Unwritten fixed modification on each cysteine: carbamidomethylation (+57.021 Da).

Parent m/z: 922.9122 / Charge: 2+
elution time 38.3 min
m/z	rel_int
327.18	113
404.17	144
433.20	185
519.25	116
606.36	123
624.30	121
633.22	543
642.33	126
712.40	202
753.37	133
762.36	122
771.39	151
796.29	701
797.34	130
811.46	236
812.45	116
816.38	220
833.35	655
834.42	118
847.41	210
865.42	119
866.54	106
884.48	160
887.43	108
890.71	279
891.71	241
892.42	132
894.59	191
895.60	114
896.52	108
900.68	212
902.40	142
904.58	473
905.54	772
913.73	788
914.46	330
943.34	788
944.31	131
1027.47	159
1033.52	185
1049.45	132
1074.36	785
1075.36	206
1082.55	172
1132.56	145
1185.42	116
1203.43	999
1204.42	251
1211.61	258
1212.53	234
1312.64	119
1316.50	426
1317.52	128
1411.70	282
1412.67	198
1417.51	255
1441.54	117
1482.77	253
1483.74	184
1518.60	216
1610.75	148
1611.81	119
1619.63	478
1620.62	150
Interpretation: PQTTTLEMFYNDNDR [99%]
Modified residues: none | Molecular formula: C78H117N21O29S | Precursor error: +2.8 ppm | Cleavages seen: 11 of 14 | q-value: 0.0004 | Observed mass: 1843.810 Da
Peak annotations: b3 327.18, y3 404.17, y4 519.25, b6-H2O 624.30, y5 633.22, b6 642.33, b7-H2O 753.37, b7 771.39, y6 796.29, y6 isotope 797.34, b8 902.40, p-H2O 2+ 913.73, y7 943.34, y7 isotope 944.31, b9 1049.45, y8 1074.36, y8 isotope 1075.36, y9-H2O 1185.42, y9 1203.43, y9 isotope 1204.42, y10 1316.50, y10 isotope 1317.52, y11 1417.51, b12 1441.54, y12 1518.60, y13 1619.63, y13 isotope 1620.62

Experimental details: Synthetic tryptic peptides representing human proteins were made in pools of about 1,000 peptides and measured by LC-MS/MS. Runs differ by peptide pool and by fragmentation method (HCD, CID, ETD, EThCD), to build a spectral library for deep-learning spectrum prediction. Sample conditions: run type: standard; material: synthetic tryptic peptide pool. MS instrument: Orbitrap Fusion ETD | fragmentation: CID. MS2 resolution: low (0.5 m/z tolerance). Origin: chemical peptide synthesis.